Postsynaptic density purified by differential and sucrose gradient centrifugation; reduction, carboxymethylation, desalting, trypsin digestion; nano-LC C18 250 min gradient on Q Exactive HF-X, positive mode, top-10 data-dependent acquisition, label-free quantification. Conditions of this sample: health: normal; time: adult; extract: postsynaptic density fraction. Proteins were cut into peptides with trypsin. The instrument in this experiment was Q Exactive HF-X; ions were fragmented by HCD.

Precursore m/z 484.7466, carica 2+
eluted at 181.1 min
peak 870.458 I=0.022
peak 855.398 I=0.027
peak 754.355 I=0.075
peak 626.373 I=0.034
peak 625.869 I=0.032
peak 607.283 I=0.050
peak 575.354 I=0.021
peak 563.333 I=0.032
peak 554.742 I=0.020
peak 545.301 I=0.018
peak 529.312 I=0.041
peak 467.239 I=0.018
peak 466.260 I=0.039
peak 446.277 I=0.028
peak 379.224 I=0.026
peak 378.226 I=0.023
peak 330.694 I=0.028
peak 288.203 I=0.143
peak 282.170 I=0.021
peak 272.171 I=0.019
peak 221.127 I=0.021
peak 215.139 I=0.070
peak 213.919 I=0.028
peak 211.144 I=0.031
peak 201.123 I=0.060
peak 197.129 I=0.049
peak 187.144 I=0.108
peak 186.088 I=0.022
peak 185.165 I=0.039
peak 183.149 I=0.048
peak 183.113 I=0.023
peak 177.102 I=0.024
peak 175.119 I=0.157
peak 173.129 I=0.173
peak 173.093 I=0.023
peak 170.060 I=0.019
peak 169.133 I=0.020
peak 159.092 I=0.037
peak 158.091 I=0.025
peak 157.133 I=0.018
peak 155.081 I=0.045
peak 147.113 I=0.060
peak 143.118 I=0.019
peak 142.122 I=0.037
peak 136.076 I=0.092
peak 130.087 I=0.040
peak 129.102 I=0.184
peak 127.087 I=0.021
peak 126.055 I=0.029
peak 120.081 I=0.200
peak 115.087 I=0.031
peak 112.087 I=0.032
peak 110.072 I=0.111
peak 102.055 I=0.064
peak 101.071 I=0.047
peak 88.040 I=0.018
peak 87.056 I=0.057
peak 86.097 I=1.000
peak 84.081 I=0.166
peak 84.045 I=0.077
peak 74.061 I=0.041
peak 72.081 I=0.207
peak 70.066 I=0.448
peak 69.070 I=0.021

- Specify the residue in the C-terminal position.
  It is arginine (R).

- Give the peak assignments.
  74.061 → immonium T
86.097 → immonium L/I
112.087 → immonium R-NH3
120.081 → immonium F
158.091 → y1-NH3+
175.119 → y1+
187.144 → a2+
197.129 → b2-H2O+
215.139 → b2+
288.203 → y2+
607.283 → y5+
754.355 → y6+
855.398 → y7+

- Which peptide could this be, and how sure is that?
  ITFC[+58.0055]TGIR
Probability correct: 99%
Other possibilities: -

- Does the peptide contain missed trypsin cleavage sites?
  Count: 0.

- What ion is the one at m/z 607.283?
  m/z 607.283, ion y5+, the last 5 residues (CTGIR), charge 1+.